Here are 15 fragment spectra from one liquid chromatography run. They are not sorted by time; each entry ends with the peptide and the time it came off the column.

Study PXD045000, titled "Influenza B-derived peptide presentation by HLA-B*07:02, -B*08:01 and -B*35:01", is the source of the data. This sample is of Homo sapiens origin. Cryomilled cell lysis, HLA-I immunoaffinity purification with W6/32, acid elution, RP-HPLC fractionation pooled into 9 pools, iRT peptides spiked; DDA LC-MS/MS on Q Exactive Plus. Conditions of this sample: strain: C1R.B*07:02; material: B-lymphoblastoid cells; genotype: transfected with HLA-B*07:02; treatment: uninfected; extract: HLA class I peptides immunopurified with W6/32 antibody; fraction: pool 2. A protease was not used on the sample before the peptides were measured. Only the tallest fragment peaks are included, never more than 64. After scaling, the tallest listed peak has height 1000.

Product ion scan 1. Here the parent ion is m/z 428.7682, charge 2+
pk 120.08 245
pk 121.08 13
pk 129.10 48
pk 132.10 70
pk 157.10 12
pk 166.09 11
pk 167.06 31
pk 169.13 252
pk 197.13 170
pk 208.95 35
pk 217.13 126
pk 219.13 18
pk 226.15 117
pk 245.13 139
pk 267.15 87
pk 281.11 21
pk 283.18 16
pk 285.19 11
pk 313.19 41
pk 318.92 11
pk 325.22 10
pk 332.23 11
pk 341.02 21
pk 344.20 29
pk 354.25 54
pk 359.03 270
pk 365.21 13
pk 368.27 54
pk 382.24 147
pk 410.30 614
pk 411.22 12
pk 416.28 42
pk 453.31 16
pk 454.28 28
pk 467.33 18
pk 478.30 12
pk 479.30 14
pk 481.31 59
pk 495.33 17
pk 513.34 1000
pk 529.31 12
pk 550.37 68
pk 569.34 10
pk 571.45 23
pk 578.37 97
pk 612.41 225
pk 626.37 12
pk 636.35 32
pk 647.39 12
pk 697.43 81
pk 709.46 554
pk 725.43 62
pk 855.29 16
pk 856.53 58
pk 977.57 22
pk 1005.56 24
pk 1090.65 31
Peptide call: FPVPKGVL
Match confidence: 99%
Identified fragments:
y1 +L: 132.10
y4 +KGV: 416.28
y5 +P: 513.34
y6 +V: 612.41
y7 +P: 709.46
b2 +FP: 245.13
b3 +V: 344.20
b5 +PK: 569.34
b6 +G: 626.37
b7 +V: 725.43
a2: 217.13
prec: 856.53
int. GV-28: 129.10
int. GV: 157.10
int. PV-28: 169.13
int. PV: 197.13
int. PK: 226.15
int. PKG: 283.18
int. KGV: 285.19
int. VPK: 325.22
int. VPKG: 382.24
int. PVPKG: 479.30
int. PVPKGV: 578.37
RT: 48.2 min

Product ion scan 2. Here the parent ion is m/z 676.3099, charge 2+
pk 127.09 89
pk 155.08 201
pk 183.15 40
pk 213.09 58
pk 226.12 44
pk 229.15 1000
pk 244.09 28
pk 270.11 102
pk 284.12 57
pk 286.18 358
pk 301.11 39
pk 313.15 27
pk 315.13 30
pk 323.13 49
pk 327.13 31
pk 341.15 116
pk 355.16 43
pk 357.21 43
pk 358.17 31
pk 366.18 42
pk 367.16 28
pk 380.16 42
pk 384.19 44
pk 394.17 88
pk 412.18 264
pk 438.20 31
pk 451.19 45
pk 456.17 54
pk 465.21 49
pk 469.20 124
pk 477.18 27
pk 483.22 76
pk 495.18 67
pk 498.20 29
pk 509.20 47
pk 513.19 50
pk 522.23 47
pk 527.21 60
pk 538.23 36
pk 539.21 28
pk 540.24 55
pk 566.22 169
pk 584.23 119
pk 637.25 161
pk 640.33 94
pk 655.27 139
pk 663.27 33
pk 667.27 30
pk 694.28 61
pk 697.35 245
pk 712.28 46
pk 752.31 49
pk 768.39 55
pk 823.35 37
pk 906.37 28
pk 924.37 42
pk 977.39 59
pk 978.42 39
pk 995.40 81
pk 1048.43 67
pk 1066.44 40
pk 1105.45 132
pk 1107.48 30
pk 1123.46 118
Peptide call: GDAGPDAAGPDAAGPL
Match confidence: 99%
Identified fragments:
y2 +PL: 229.15
y3 +G: 286.18
y4 +A: 357.21
y7 +PDA: 640.33
y8 +G: 697.35
y9 +A: 768.39
b3 +GDA: 244.09
b4 +G: 301.11
b6 +PD: 513.19
b7 +A: 584.23
b8 +A: 655.27
b9 +G: 712.28
b11 +PD: 924.37
b12 +A: 995.40
b13 +A: 1066.44
b14 +G: 1123.46
b5-18: 380.16
b6-18: 495.18
b7-18: 566.22
b8-18: 637.25
b9-18: 694.28
b11-18: 906.37
b12-18: 977.39
b13-18: 1048.43
b14-18: 1105.45
int. GP-28: 127.09
int. GP: 155.08
int. PD: 213.09
int. AGP: 226.12
int. GPD: 270.11
int. PDA: 284.12
int. DAAG: 315.13
int. DAGP: 341.15
int. PDAA: 355.16
int. PDAAG: 412.18
RT: 49.1 min

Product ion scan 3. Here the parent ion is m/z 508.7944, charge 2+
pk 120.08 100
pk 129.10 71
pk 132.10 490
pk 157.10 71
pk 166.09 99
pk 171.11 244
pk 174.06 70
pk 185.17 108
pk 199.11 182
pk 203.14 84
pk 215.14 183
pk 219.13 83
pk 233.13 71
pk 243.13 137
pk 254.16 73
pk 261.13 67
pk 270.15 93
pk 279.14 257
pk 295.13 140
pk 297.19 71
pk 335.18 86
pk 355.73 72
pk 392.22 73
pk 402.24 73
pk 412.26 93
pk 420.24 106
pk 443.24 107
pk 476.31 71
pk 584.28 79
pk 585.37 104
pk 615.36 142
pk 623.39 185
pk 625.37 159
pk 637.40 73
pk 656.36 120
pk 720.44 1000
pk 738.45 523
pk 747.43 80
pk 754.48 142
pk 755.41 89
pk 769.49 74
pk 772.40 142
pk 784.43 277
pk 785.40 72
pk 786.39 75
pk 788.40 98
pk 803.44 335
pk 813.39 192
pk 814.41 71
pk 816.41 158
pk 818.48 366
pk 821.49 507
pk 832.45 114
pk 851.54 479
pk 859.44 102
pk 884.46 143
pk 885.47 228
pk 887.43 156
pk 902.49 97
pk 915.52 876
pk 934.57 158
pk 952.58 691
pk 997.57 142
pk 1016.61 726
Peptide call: TPAKVQLM[+15.9949]L
Match confidence: 99%
Identified fragments:
y1 +L: 132.10
y2 +M[+15.9949]: 279.14
y3 +L: 392.22
y6 +KVQ: 747.43
y7 +A: 818.48
y8 +P: 915.52
b2 +TP: 199.11
b3 +A: 270.15
b6 +KVQ: 625.37
b7 +L: 738.45
b8 +M[+15.9949]: 885.47
b8^2: 443.24
y2-64: 215.14
y2-18: 261.13
y7-64: 754.48
y8-64: 851.54
b7-18: 720.44
b8-64: 821.49
a2: 171.11
int. PAK: 297.19
RT: 40.1 min

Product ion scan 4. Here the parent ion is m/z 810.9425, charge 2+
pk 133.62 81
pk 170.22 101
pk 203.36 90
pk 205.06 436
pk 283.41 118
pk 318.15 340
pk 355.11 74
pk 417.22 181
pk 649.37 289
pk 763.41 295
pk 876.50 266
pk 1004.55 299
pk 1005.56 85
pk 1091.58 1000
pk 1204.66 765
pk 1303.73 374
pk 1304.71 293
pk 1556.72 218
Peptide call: GM[+15.9949]IVISQLNPYTLR
Match confidence: 99%
Identified fragments:
y5: 649.37
y6 +N: 763.41
y7 +L: 876.50
y8 +Q: 1004.55
y9 +S: 1091.58
y10 +I: 1204.66
y11 +V: 1303.73
b2 +GM[+15.9949]: 205.06
b3 +I: 318.15
b4 +V: 417.22
b10-64: 1005.56
RT: 57.5 min

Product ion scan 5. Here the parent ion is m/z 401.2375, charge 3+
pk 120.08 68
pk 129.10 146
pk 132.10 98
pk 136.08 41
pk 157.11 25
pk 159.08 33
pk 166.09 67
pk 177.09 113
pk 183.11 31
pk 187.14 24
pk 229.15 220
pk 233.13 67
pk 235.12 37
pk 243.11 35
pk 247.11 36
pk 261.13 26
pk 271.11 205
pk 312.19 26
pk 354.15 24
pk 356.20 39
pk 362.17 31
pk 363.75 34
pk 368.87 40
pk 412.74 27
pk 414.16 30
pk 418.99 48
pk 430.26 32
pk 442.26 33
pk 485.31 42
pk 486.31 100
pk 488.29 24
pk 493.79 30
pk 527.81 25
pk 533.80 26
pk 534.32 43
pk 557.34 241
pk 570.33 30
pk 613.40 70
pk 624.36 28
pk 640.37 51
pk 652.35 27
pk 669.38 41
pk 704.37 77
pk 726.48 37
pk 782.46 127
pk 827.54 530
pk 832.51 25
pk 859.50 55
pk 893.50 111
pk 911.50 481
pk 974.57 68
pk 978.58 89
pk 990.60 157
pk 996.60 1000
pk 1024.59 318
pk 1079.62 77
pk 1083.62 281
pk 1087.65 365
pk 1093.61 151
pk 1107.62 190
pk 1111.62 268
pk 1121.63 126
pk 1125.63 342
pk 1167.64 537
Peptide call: NPYTIKKQPL
Match confidence: 99%
Identified fragments:
y1 +L: 132.10
y2 +P: 229.15
y4 +KQ: 485.31
y5 +K: 613.40
y6 +I: 726.48
y6^2: 363.75
y7 +T: 827.54
y8 +Y: 990.60
y9 +P: 1087.65
int. PYT: 362.17
imm Y: 136.08
RT: 27.2 min

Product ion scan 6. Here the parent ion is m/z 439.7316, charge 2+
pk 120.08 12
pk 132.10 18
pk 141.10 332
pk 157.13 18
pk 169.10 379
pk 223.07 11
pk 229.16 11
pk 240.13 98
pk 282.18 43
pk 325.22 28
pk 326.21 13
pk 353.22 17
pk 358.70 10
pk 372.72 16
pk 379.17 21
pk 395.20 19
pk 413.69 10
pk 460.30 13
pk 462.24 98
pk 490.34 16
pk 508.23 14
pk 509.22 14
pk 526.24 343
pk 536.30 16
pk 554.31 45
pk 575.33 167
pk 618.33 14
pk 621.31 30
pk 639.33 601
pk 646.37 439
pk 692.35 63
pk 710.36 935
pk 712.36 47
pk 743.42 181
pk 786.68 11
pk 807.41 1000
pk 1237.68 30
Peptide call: APALFRGM[+15.9949]
Match confidence: 99%
Identified fragments:
y2 +GM[+15.9949]: 223.07
y3 +R: 379.17
y4 +F: 526.24
y5 +L: 639.33
y6 +A: 710.36
y7 +P: 807.41
b2 +AP: 169.10
b3 +A: 240.13
b4 +L: 353.22
y4-64: 462.24
y4-18: 508.23
y5-64: 575.33
y6-64: 646.37
y7-64: 743.42
a2: 141.10
a4: 325.22
int. PAL: 282.18
imm F: 120.08
RT: 34.0 min

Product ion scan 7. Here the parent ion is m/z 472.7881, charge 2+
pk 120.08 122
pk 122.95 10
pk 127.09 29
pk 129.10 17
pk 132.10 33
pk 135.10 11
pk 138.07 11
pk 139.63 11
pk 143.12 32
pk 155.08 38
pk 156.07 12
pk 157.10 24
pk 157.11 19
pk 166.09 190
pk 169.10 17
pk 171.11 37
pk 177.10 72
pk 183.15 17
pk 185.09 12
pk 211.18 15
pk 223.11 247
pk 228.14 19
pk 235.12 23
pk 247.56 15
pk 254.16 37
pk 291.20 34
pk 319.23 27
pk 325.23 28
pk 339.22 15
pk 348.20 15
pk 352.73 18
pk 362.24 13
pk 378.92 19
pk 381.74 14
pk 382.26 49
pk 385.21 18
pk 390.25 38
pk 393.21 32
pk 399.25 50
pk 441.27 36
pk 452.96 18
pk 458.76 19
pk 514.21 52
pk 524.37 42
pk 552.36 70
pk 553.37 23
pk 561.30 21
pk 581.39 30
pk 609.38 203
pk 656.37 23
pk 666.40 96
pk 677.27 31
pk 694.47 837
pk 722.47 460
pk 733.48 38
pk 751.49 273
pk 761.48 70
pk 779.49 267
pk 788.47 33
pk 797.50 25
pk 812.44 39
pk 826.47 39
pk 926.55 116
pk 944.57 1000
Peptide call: RPKGLGLGF
Match confidence: 99%
Identified fragments:
y1 +F: 166.09
y2 +G: 223.11
y4 +GL: 393.21
y8: 788.47
b2 +RP: 254.16
b3 +K: 382.26
b5 +GL: 552.36
b6 +G: 609.38
b7 +L: 722.47
b8 +G: 779.49
b8^2: 390.25
b7-18^2: 352.73
b8-18: 761.48
a5: 524.37
a7: 694.47
a8: 751.49
prec: 944.57
int. GLG: 228.14
RT: 34.9 min

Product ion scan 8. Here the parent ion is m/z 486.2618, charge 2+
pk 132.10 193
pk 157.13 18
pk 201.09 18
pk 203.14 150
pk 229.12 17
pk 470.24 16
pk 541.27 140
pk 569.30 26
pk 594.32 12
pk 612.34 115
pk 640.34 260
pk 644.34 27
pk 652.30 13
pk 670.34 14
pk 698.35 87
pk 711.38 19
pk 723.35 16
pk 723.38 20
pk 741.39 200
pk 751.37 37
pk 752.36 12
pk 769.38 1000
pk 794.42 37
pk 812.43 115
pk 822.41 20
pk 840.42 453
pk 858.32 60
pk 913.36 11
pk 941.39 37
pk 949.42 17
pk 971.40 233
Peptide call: APRSEVEAL
Match confidence: 99%
Identified fragments:
y1 +L: 132.10
y2 +A: 203.14
b5: 541.27
b6 +V: 640.34
b7 +E: 769.38
b8 +A: 840.42
b7-18: 751.37
b7-17: 752.36
b8-18: 822.41
a7: 741.39
a8: 812.43
int. EA: 201.09
int. EV: 229.12
int. PRSE: 470.24
int. PRSEV: 569.30
int. PRSEVE: 698.35
RT: 29.4 min

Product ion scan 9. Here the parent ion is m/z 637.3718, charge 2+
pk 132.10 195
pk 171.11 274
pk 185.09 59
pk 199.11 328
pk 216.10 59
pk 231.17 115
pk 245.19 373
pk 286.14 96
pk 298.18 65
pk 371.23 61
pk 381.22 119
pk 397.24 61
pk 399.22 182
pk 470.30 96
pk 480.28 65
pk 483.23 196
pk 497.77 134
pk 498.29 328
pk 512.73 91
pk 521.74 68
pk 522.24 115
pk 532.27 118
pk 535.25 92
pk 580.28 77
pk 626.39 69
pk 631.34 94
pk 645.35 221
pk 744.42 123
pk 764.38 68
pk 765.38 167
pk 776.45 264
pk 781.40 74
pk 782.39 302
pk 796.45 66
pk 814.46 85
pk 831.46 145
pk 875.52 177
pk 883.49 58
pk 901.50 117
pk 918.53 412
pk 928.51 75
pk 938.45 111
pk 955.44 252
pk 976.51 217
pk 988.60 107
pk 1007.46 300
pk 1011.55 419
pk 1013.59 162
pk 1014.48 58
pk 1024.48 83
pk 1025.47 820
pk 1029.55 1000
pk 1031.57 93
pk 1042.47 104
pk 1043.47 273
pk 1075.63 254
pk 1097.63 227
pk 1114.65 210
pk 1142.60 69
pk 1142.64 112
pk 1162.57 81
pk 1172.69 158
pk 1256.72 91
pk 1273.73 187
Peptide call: TPSLVKSTSQLL
Match confidence: 99%
Identified fragments:
y1 +L: 132.10
y2 +L: 245.19
y7: 776.45
y8 +V: 875.52
y9 +L: 988.60
y10 +S: 1075.63
y11 +P: 1172.69
b2 +TP: 199.11
b3 +S: 286.14
b4 +L: 399.22
b5 +V: 498.29
b6 +K: 626.39
b8 +ST: 814.46
b9 +S: 901.50
b10 +Q: 1029.55
b11 +L: 1142.64
b4-18: 381.22
b5-18: 480.28
b8-18: 796.45
b9-18: 883.49
b10-18: 1011.55
a2: 171.11
a4: 371.23
a5: 470.30
a11: 1114.65
prec: 1273.73
int. PS: 185.09
int. SQ: 216.10
int. PSL: 298.18
int. PSLV: 397.24
RT: 47.4 min

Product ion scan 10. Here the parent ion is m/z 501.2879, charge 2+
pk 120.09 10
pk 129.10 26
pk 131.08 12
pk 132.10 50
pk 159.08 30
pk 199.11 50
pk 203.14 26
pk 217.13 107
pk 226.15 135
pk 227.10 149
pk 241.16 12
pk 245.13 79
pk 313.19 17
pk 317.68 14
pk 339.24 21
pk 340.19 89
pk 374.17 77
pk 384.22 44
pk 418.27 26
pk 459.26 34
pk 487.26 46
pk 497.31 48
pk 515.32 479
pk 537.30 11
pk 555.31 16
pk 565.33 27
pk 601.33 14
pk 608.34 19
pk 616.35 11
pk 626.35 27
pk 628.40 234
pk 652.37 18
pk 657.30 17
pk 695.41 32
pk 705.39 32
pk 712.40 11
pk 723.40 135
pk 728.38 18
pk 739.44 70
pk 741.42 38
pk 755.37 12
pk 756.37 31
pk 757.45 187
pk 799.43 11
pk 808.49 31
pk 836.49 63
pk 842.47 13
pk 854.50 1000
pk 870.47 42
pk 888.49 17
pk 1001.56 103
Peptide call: FPELPKSAL
Match confidence: 99%
Identified fragments:
y1 +L: 132.10
y2 +A: 203.14
y4 +KS: 418.27
y5 +P: 515.32
y6 +L: 628.40
y7 +E: 757.45
y8 +P: 854.50
b2 +FP: 245.13
b3 +E: 374.17
b4 +L: 487.26
b6 +PK: 712.40
b7 +S: 799.43
b8 +A: 870.47
y5-18: 497.31
y7-18: 739.44
y8-18: 836.49
a2: 217.13
a4: 459.26
a8: 842.47
prec: 1001.56
int. SA-28: 131.08
int. SA: 159.08
int. PE-28: 199.11
int. PK: 226.15
int. PE: 227.10
int. PKS: 313.19
int. LPK: 339.24
int. PEL: 340.19
int. PKSA: 384.22
int. PELPK: 565.33
int. PELPKS: 652.37
RT: 50.4 min

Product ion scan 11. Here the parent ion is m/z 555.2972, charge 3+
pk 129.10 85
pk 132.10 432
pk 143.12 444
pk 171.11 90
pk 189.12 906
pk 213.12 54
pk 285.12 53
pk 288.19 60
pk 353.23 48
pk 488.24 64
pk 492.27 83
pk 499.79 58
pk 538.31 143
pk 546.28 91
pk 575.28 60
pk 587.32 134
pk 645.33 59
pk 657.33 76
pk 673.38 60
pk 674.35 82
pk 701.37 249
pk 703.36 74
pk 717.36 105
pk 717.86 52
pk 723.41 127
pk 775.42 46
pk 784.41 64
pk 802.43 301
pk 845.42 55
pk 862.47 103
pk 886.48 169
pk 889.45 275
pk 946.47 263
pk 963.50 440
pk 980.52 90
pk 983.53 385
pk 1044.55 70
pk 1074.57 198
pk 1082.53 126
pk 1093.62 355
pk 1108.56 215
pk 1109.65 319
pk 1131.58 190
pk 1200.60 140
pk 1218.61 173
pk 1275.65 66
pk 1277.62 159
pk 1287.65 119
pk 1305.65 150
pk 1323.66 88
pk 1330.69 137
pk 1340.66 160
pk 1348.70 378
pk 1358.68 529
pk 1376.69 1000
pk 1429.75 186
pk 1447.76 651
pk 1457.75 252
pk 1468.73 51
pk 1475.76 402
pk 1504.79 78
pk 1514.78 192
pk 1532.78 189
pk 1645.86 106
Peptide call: VPRGQYTSGKGSSAVGL
Match confidence: 99%
Identified fragments:
y1 +L: 132.10
y2 +G: 189.12
y3 +V: 288.19
y10: 862.47
b3 +VPR: 353.23
b5 +GQ: 538.31
b6 +Y: 701.37
b8 +TS: 889.45
b9 +G: 946.47
b10 +K: 1074.57
b11 +G: 1131.58
b12 +S: 1218.61
b13 +S: 1305.65
b14 +A: 1376.69
b15 +V: 1475.76
b16 +G: 1532.78
y2-18: 171.11
y12-18: 1108.56
b7-18: 784.41
b12-18: 1200.60
b13-18: 1287.65
b14-18: 1358.68
b15-18: 1457.75
b16-18: 1514.78
a6: 673.38
a14: 1348.70
a15: 1447.76
a16: 1504.79
RT: 27.7 min

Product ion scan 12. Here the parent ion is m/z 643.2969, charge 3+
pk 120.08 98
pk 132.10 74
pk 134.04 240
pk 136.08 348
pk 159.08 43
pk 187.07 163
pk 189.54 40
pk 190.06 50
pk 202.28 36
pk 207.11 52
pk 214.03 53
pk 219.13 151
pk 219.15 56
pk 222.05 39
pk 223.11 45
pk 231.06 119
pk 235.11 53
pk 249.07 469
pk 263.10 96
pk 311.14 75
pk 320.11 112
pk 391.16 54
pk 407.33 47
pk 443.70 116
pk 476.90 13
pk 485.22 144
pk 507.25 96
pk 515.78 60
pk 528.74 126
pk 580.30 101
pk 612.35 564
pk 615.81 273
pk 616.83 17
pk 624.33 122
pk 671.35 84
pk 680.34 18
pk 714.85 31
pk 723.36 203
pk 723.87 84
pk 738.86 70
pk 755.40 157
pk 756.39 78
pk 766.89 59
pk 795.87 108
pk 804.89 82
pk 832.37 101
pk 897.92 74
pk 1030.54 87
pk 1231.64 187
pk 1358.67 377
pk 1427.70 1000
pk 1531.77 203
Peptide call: ANKRAVDFQEAQSYADD
Match confidence: 99%
Identified fragments:
y1 +D: 134.04
y2 +D: 249.07
y3 +A: 320.11
b7: 755.40
b9 +FQ: 1030.54
b9^2: 515.78
b10^2 +E: 580.30
b11^2 +A: 615.81
b12 +Q: 1358.67
b13^2 +S: 723.36
b14^2 +Y: 804.89
b16^2 +AD: 897.92
y2-18: 231.06
b13-18: 1427.70
b13-17^2: 714.85
int. AD-28: 159.08
int. AD: 187.07
int. YA-28: 207.11
int. YA: 235.11
int. DF: 263.10
int. DFQ: 391.16
imm F: 120.08
imm Y: 136.08
RT: 32.5 min

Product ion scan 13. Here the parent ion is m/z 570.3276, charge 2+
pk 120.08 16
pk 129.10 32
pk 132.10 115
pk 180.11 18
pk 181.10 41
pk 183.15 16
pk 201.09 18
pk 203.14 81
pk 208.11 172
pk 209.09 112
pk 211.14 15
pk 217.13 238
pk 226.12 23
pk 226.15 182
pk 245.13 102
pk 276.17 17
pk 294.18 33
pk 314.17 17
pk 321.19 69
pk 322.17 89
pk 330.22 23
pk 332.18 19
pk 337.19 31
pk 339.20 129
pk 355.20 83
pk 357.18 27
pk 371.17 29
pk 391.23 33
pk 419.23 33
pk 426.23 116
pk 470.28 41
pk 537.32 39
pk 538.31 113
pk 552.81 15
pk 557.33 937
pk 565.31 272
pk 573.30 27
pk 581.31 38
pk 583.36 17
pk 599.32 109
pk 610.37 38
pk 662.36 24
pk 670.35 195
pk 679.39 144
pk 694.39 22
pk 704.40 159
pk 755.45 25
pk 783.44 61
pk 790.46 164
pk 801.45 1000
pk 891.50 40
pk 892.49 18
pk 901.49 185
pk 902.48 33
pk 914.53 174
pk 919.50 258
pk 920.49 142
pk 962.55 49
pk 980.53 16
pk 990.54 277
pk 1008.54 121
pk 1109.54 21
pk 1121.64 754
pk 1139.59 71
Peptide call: QPIPFPKEAL
Match confidence: 99%
Identified fragments:
y1 +L: 132.10
y2 +A: 203.14
y3 +E: 332.18
y5 +PK: 557.33
y6 +F: 704.40
y7 +P: 801.45
y8 +I: 914.53
b2 +QP: 226.12
b3 +I: 339.20
y3-18: 314.17
y7-18: 783.44
b2-18: 208.11
b2-17: 209.09
b3-18: 321.19
b3-17: 322.17
b4-17: 419.23
b5-18: 565.31
b6-18: 662.36
b7-18: 790.46
b8-18: 919.50
b8-17: 920.49
b9-18: 990.54
int. PI-28: 183.15
int. EA: 201.09
int. PI: 211.14
int. PF-28: 217.13
int. PK: 226.15
int. PF: 245.13
int. PKE-18: 337.19
int. PKE: 355.20
int. PKEA: 426.23
int. PFPK: 470.28
int. PFPKE: 599.32
int. PFPKEA: 670.35
imm F: 120.08
RT: 50.0 min

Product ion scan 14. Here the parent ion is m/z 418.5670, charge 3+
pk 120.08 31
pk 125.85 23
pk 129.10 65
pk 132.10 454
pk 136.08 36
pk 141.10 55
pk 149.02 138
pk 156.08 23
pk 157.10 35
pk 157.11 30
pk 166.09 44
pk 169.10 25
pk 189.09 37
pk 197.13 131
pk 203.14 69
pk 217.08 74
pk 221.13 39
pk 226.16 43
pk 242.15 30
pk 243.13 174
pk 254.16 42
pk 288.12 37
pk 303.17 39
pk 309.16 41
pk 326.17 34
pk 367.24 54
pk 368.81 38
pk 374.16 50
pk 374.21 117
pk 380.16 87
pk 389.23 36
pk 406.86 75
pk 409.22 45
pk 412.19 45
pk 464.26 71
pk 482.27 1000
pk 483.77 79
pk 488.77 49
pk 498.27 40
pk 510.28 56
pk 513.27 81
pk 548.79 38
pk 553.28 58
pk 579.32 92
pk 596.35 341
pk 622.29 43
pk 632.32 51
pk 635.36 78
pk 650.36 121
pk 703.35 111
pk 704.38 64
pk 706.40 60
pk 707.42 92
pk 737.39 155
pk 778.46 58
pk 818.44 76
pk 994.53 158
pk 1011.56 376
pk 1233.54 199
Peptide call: RPLDPKSEAQL
Match confidence: 99%
Identified fragments:
y1 +L: 132.10
b2 +RP: 254.16
b3 +L: 367.24
b4 +D: 482.27
b5 +P: 579.32
b6 +K: 707.42
b9 +SEA: 994.53
y2-17: 243.13
b4-18: 464.26
b9-18^2: 488.77
int. SEA: 288.12
int. PLD: 326.17
int. PKSEA: 513.27
RT: 28.5 min

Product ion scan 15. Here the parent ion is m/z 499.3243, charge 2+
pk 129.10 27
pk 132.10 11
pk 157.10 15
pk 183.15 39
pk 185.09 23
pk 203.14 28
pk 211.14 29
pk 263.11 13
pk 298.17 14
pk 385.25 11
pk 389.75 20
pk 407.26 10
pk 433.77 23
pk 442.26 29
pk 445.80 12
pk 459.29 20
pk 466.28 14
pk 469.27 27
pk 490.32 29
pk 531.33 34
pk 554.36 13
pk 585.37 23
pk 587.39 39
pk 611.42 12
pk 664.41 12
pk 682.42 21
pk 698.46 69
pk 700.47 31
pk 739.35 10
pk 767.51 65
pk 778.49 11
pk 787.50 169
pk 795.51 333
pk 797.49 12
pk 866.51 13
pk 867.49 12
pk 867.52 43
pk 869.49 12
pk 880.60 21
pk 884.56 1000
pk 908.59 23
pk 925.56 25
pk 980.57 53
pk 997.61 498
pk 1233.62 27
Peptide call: IPSLKKQIA
Match confidence: 99%
Identified fragments:
y2 +IA: 203.14
y4 +KQ: 459.29
y5 +K: 587.39
y6 +L: 700.47
y7 +S: 787.50
y8 +P: 884.56
b2 +IP: 211.14
b3 +S: 298.17
b7: 795.51
b8 +I: 908.59
y4-17: 442.26
y7-18^2: 385.25
y8-17: 867.52
y8-18^2: 433.77
b7-17: 778.49
b7-17^2: 389.75
b8-18^2: 445.80
a2: 183.15
a7: 767.51
a8: 880.60
prec-18^2: 490.32
int. PS-28: 157.10
int. PS: 185.09
int. PSLKK: 554.36
int. PSLKKQ: 682.42
RT: 26.9 min